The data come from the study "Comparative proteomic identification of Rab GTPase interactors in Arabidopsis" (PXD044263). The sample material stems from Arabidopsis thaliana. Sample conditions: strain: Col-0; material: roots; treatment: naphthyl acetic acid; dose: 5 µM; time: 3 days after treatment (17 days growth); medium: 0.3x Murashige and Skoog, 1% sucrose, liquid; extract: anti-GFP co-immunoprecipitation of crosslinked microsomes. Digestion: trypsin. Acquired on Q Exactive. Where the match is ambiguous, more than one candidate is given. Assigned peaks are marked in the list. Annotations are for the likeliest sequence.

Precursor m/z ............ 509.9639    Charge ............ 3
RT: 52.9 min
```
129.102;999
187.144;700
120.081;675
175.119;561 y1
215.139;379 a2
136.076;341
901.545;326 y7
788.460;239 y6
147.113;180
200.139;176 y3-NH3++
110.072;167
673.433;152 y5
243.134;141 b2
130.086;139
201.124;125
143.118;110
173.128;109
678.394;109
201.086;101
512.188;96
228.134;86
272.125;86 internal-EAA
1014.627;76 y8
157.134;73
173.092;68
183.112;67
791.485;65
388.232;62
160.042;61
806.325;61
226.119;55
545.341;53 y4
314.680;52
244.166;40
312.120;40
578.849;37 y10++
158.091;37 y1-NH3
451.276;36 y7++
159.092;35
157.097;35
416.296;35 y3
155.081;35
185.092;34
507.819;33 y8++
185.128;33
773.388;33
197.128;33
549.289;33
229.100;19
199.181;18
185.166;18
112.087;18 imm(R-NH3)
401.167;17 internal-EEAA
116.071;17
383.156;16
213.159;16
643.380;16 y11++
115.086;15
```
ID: IEEAAILDKELKR, confident, 99%
Molecular formula: C67H118N18O22
Monoisotopic mass: 1526.8668 Da
Precursor mass error: +2.0 ppm
Matched intensity: 33%
Precursor neutral mass: 1526.870 Da
Order not shown by the fragments: I1-E2, L11-K12